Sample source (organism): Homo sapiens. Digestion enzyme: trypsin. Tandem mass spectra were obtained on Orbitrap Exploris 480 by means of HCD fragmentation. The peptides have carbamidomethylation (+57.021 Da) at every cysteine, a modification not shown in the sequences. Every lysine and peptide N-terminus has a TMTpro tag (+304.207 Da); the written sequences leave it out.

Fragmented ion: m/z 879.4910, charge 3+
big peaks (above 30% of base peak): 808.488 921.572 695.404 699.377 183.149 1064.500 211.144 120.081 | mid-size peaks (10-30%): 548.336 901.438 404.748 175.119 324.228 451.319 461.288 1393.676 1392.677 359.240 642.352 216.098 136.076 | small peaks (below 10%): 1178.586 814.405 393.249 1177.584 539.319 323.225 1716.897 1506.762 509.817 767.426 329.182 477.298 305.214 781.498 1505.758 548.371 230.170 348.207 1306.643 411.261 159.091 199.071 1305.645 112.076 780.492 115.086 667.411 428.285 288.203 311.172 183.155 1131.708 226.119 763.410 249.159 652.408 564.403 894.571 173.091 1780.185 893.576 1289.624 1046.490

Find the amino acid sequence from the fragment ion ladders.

For the precursor at m/z 879.4910 in charge state 3+, the neutral mass is 2635.451 Da.

Reading from the C-terminal end, the y series starts at water plus a proton (19.018):
y1 175.119: +156.101 = R
y2 288.203: +113.084 = L/I
y3 359.240: +71.037 = A
y? 642.352: +283.112 = a gap that this step does not resolve
y? 699.377: +57.025 = G
y? 814.405: +115.028 = D
y? 901.438: +87.033 = S
y? 1064.500: +163.062 = Y
y? 1177.584: +113.084 = L/I
y? 1305.645: +128.061 = Q
y? 1392.677: +87.032 = S
y? 1505.758: +113.081 = L/I
Final y -> MH+: 1130.70 = a gap that this step does not resolve

From a start of one proton (1.007), the b ions read from the N-terminal end:
b2 477.298: +476.291 = a gap, perhaps A + T, after taking off the terminal +304.21
b3 548.336: +71.038 = A
b4 695.404: +147.068 = F
b5 808.488: +113.084 = L/I
b6 921.572: +113.084 = L/I
b8 1131.708: +210.136 = a gap, perhaps L/I + P

So far the sequence reads <gap 476.291>AFLL<gap 210.136>LSQLYSDG<gap 283.112>ALR, with masses in place of the unread parts. I and L are not distinguished.

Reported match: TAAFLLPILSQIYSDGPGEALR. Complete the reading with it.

476.291: (tmtpro)-TA, 476.292 by calculation
210.136: PI, 210.137 by calculation
283.112: PGE, 283.117 by calculation
The peptide's calculated mass is 2635.455 Da.

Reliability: 99%
Identified fragments:
- y1, 175.119
- y2, 288.203
- y3, 359.240
- y6, 642.352
- y7, 699.377
- y8, 814.405
- y9, 901.438
- y10, 1064.500
- y11, 1177.584
- y12, 1305.645
- y13, 1392.677
- y14, 1505.758
- b2, 477.298
- b3, 548.336
- b4, 695.404
- b5, 808.488
- b6, 921.572
- b8, 1131.708
- y10-H2O, 1046.490
- a4, 667.411
- a5, 780.492
- a6, 893.576
- LP-CO internal, 183.149
- LP internal, 211.144
- SQ internal, 216.098
- LSQ-H2O internal, 311.172
- LLP internal, 324.228
- LSQ internal, 329.182
- PILS internal, 411.261
- PILSQ internal, 539.319
- immonium F, 120.081
- immonium Y, 136.076
- intact tag, 305.214
- a6 iso1, 894.571
- y11 iso1, 1178.586
- y12 iso1, 1306.643
- y13 iso1, 1393.676
- y14 iso1, 1506.762